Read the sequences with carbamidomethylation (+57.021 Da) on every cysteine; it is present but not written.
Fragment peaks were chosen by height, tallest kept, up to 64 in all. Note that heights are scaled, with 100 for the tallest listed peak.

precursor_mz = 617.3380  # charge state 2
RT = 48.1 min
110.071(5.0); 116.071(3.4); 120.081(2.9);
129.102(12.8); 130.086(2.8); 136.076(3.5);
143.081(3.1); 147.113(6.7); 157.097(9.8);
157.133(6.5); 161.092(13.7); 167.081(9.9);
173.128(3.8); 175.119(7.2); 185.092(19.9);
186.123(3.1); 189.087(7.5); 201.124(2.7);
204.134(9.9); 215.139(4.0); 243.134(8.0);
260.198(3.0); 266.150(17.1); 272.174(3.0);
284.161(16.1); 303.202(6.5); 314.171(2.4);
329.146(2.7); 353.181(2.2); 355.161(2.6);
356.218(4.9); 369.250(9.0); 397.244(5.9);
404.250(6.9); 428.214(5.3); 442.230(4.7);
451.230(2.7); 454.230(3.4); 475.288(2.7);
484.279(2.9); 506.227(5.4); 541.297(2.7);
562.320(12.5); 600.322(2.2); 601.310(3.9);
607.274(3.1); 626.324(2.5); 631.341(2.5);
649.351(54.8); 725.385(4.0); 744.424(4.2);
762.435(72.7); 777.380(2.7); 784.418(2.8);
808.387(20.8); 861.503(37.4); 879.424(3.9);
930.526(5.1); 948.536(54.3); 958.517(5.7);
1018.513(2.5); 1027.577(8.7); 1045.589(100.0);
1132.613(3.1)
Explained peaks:
147.113  y1 +K
204.134  y2 +G
303.202  y3 +V
404.250  y4 +T
475.288  y5 +A
562.320  y6 +S
649.351  y7 +S
762.435  y8 +I
861.503  y9 +V
948.536  y10 +S
1045.589  y11 +P
1132.613  y12 +S
189.087  b2 +TS
129.102  y1-H2O
130.086  y1-NH3
186.123  y2-H2O
631.341  y7-H2O
744.424  y8-H2O
930.526  y10-H2O
1027.577  y11-H2O
355.161  b4-H2O
454.230  b5-H2O
161.092  a2
157.097  int VG
167.081  int SP-H2O
173.128  int IS-CO
185.092  int SP
201.124  int IS
266.150  int PSV-H2O
284.161  int PSV
397.244  int PSVI
484.279  int PSVIS
Potential peptides:
#1 TSPSVISSATVGK: high
Formula: C52H92N14O20
Matched intensity: 78%
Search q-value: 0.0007
Order taken from the database: none

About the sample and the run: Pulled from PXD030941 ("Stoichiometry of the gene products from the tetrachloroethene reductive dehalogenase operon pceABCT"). Digest: trypsin. Data were collected on Orbitrap Exploris 480.